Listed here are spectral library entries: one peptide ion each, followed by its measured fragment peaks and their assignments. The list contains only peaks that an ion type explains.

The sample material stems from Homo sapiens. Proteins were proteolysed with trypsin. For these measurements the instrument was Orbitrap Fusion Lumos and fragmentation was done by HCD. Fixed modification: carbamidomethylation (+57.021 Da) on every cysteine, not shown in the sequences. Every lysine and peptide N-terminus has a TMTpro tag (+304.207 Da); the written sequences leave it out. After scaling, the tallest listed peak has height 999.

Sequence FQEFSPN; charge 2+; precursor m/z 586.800
	120.081 ... 162 imm F
	213.087 ... 144 y2-17
	230.113 ... 999 y2
	305.215 ... 207 cleaved tag
	317.146 ... 77 y3
	452.284 ... 154 b1
	580.342 ... 117 b2
	681.390 ... 88 a3
	709.386 ... 268 b3
	856.453 ... 90 b4
Match probability: 95%

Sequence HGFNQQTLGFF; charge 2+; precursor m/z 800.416
	120.081 ... 272 imm F
	166.086 ... 61 y1
	313.154 ... 87 y2
	414.279 ... 56 a1
	436.223 ... 93 b5-17^2+
	442.274 ... 275 b1
	444.736 ... 631 b5^2+
	499.295 ... 128 b2
	499.760 ... 76 b6-18^2+
	500.252 ... 212 b6-17^2+
	508.765 ... 601 b6^2+
	550.284 ... 999 b7-18^2+
	559.290 ... 283 b7^2+
	606.826 ... 54 b8-18^2+
	618.369 ... 87 a3
	635.830 ... 70 b9-17^2+
	644.342 ... 103 b9^2+
	646.363 ... 202 b3
	760.406 ... 303 b4
	860.471 ... 62 a5
	888.465 ... 304 b5
	1016.524 ... 144 b6
	1099.560 ... 67 b7-18
Match probability: 99%

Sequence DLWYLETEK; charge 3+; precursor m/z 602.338
	136.076 ... 637 imm Y
	159.091 ... 162 imm W
	203.102 ... 61 int(ET-28)
	213.087 ... 62 int(ET-18)
	231.097 ... 43 int(ET)
	243.134 ... 89 int(LE)
	249.159 ... 76 int(YL-28)
	277.154 ... 55 int(YL)
	281.679 ... 59 y2-18^2+
	305.214 ... 86 cleaved tag
	420.242 ... 181 b1
	451.320 ... 622 y1
	533.326 ... 434 b2
	562.352 ... 90 y2-18
	580.363 ... 327 y2
	663.401 ... 43 y3-18
	681.411 ... 447 y3
	691.410 ... 163 a3
	719.405 ... 999 b3
	792.443 ... 132 y4-18
	810.454 ... 227 y4
	854.474 ... 151 a4
	882.469 ... 849 b4
	923.537 ... 62 y5
	995.553 ... 119 b5
	1124.595 ... 44 b6
Match probability: 99%

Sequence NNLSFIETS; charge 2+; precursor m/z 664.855
	120.081 ... 572 imm F
	189.087 ... 101 y2-18
	207.097 ... 214 y2
	213.087 ... 88 int(ET-18)
	215.139 ... 42 int(IE-28)
	231.097 ... 51 int(ET)
	233.165 ... 120 int(FI-28)
	243.134 ... 113 int(IE)
	261.160 ... 49 int(FI)
	305.214 ... 52 cleaved tag
	318.130 ... 65 y3-18
	419.258 ... 91 b1
	533.301 ... 413 b2
	618.390 ... 112 a3
	646.385 ... 292 b3
	705.422 ... 49 a4
	715.406 ... 710 b4-18
	733.416 ... 691 b4
	852.490 ... 218 a5
	862.474 ... 327 b5-18
	880.484 ... 999 b5
	965.573 ... 48 a6
	993.568 ... 214 b6
	1122.610 ... 112 b7
Match probability: 99%

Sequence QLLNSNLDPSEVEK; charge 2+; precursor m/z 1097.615
	305.214 ... 99 cleaved tag
	405.278 ... 64 a1
	433.273 ... 429 b1
	451.320 ... 472 y1
	518.362 ... 63 a2
	546.357 ... 343 b2
	580.363 ... 226 y2
	659.441 ... 259 b3
	679.431 ... 177 y3
	773.484 ... 155 b4
	808.473 ... 56 y4
	860.517 ... 67 b5
	974.554 ... 169 b6
	992.558 ... 999 y6
	1087.642 ... 113 b7
	1089.109 ... 131 precursor-17^2+
	1089.604 ... 217 precursor-17^2+ isotope
	1107.585 ... 128 y7
	1185.649 ... 100 b8-17
	1202.669 ... 579 b8
	1203.672 ... 623 b8 isotope
	1421.744 ... 64 y10
Match probability: 99%